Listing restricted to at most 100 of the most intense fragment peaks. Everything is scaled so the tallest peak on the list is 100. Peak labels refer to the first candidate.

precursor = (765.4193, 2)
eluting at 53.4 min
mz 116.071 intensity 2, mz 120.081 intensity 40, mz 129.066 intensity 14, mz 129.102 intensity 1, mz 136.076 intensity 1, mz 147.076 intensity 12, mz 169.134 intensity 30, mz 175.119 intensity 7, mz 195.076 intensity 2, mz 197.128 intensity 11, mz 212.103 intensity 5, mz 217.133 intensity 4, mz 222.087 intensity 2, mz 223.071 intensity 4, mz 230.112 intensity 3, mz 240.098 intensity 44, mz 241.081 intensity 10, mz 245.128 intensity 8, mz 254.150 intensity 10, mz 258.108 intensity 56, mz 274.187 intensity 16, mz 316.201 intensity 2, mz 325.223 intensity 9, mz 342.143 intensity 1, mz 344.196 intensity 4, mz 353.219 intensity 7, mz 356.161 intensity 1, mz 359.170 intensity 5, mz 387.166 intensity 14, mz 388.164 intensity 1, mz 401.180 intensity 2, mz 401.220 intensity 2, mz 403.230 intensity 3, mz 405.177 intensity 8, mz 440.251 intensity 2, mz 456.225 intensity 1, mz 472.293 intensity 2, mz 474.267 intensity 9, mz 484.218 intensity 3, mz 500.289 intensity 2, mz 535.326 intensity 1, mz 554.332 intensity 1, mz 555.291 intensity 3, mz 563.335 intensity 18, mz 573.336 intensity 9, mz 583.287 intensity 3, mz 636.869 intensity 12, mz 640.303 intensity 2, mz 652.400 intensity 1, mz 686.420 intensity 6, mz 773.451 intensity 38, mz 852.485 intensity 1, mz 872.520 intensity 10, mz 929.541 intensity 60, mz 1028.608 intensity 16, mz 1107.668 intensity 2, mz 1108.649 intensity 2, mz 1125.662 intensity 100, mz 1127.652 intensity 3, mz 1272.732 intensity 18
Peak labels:
175.119 → y1
274.187 → y2
403.230 → y3
474.267 → y4
573.336 → y5
686.420 → y6
773.451 → y7
872.520 → y8
929.541 → y9
1028.608 → y10
1125.662 → y11
563.335 → y11++
1272.732 → y12
636.869 → y12++
258.108 → b2
405.177 → b3
554.332 → y11-H2O++
240.098 → b2-H2O
241.081 → b2-NH3
387.166 → b3-H2O
484.218 → b4-H2O
583.287 → b5-H2O
640.303 → b6-H2O
230.112 → a2
169.134 → PV-CO internal
197.128 → PV internal
217.133 → FP-CO internal
245.128 → FP internal
254.150 → PVG internal
344.196 → FPV internal
353.219 → PVGV internal
401.220 → FPVG internal
440.251 → PVGVS internal
120.081 → imm F
Proposed peptides:
1) EQFPVGVSLVAEVR - very high
Mods: none
Formula: C69H112N18O21
Calculated monoisotopic mass: 1528.8249 Da
Share of listed intensity explained: 88%
From protein: OmpA domain protein (MXAN_2090, Q1DAK4)
Order taken from the database: E1-Q2

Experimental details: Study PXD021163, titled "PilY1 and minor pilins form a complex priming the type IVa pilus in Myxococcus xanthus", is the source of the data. The sample was obtained from Myxococcus xanthus DK 1622. Conditions of this sample: strain: DK1622 derivative. Enzymatic digestion was performed using trypsin. Spectrometer: Q Exactive.